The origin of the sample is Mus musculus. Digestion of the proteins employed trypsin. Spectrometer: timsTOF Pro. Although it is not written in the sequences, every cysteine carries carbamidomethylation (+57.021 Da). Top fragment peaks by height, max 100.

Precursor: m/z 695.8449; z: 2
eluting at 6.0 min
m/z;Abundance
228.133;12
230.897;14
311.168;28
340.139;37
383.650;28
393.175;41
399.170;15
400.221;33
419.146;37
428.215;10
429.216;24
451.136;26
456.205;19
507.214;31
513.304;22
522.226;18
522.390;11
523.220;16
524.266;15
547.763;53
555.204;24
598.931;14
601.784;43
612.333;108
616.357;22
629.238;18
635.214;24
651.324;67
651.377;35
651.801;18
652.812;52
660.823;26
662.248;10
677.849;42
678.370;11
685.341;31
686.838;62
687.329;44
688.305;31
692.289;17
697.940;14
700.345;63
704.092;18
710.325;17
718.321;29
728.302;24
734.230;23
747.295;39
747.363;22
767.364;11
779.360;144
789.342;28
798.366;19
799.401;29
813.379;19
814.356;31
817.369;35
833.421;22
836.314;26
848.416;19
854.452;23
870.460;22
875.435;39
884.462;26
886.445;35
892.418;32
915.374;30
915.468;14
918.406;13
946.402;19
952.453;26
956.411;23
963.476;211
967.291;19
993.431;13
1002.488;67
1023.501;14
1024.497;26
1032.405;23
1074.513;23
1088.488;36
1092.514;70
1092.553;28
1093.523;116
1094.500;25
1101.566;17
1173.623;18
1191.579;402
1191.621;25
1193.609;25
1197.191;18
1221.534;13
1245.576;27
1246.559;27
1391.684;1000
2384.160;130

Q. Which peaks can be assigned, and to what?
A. 393.175 y3, 522.226 y4, 779.360 y6, 963.476 y8, 1092.514 y9, 1191.579 y10, 428.215 b4, 612.333 b6, 875.435 y7-NH3, 1074.513 y9-H2O, 651.324 y11-H2O 2+, 686.838 precursor-H2O 2+, 687.329 precursor-NH3 2+

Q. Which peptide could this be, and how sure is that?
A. AQVEALKEEMDK [99%]

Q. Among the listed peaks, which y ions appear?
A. y3, y4, y6, y8, y9 and y10.

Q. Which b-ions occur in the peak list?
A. b4 and b6.

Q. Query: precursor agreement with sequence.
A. A theoretical m/z of 695.8478 puts the error at -4.1 ppm.

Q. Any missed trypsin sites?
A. 1 altogether: after K7.